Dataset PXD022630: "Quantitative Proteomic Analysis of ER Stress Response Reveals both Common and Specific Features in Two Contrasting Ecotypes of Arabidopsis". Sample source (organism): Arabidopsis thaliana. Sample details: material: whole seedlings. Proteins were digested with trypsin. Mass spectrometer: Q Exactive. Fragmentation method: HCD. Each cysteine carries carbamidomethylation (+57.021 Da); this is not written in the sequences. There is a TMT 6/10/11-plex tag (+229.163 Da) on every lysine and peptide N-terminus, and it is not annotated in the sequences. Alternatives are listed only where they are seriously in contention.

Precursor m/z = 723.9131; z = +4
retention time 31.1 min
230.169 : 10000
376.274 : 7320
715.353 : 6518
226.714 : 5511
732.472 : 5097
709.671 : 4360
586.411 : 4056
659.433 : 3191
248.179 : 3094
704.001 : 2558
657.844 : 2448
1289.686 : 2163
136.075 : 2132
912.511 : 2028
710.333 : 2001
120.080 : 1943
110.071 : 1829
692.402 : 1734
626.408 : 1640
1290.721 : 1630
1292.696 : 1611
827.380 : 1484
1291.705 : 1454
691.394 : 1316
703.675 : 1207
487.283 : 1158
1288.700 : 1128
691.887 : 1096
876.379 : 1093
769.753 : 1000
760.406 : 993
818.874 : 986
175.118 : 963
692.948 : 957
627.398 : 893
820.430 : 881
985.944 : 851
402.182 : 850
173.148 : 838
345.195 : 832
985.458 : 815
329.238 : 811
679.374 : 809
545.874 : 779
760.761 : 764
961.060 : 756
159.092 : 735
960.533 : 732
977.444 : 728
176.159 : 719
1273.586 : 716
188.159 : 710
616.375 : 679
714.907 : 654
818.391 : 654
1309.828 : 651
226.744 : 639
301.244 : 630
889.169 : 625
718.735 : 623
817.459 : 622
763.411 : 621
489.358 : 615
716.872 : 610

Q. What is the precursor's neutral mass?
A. 2891.623 Da, the result of (m/z minus 1.00728) times 4.

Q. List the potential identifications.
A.
1. VSISSNRPEDDPLYFKPIK (confidence 99%)

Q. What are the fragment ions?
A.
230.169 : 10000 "cleaved tag"
376.274 : 7320 "y1"
715.353 : 6518 "b11 2+"
226.714 : 5511 "n/a"
732.472 : 5097 "y8 2+"
709.671 : 4360 "n/a"
586.411 : 4056 "y3"
659.433 : 3191 "n/a"
248.179 : 3094 "n/a"
704.001 : 2558 "n/a"
657.844 : 2448 "b10 2+"
1289.686 : 2163 "n/a"
136.075 : 2132 "Y immonium"
912.511 : 2028 "n/a"
710.333 : 2001 "n/a"
120.080 : 1943 "F immonium"
110.071 : 1829 "n/a"
692.402 : 1734 "n/a"
626.408 : 1640 "n/a"
1290.721 : 1630 "n/a"
1292.696 : 1611 "n/a"
827.380 : 1484 "n/a"
1291.705 : 1454 "n/a"
691.394 : 1316 "n/a"
703.675 : 1207 "n/a"
487.283 : 1158 "b7 2+"
1288.700 : 1128 "n/a"
691.887 : 1096 "n/a"
876.379 : 1093 "n/a"
769.753 : 1000 "b16 3+"
760.406 : 993 "n/a"
818.874 : 986 "n/a"
175.118 : 963 "n/a"
692.948 : 957 "n/a"
627.398 : 893 "y6 2+"
820.430 : 881 "b13 2+"
985.944 : 851 "n/a"
402.182 : 850 "n/a"
173.148 : 838 "n/a"
345.195 : 832 "n/a"
985.458 : 815 "n/a"
329.238 : 811 "b1"
679.374 : 809 "n/a"
545.874 : 779 "y5 2+"
760.761 : 764 "n/a"
961.060 : 756 "n/a"
159.092 : 735 "n/a"
960.533 : 732 "y12 2+"
977.444 : 728 "n/a"
176.159 : 719 "n/a"
1273.586 : 716 "n/a"
188.159 : 710 "n/a"
616.375 : 679 "b4"
714.907 : 654 "n/a"
818.391 : 654 "n/a"
1309.828 : 651 "n/a"
226.744 : 639 "n/a"
301.244 : 630 "a1"
889.169 : 625 "n/a"
718.735 : 623 "n/a"
817.459 : 622 "b6"
763.411 : 621 "n/a"
489.358 : 615 "y2"
716.872 : 610 "n/a"

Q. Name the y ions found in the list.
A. y1, y2, y3, y5, y6, y8 and y12.

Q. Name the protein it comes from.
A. RING-type E3 ubiquitin transferase (At1g52780, F4IEK8), residues 701 to 719 (shared; other genes: 4).